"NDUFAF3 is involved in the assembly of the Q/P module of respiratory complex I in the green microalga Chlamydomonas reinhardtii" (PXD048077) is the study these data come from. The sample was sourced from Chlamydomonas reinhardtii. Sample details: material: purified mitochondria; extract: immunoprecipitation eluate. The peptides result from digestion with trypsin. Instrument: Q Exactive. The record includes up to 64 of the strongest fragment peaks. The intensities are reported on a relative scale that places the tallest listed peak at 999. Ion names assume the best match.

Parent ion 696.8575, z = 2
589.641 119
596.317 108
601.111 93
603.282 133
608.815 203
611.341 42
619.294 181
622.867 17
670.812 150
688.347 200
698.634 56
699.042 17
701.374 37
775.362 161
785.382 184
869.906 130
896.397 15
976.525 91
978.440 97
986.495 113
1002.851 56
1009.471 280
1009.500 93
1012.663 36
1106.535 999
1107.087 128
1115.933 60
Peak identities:
ion	m/z
y10-H2O^2+	608.815
b6	611.341
y5	619.294
precursor-NH3^2+	688.347
y7	896.397
y8	1009.471
y9	1106.535
Candidate peptides:
- TGKPINYDIEDK | strong
Modifications: none; Molecular formula: C61H97N15O22; Error: +5.2 ppm; Source protein: Serine hydroxymethyltransferase (shmt, Q8W4V3); Position in protein: 315-326; Precursor neutral mass: 1391.700 Da; Order taken from the database: T1-K3, D8-K12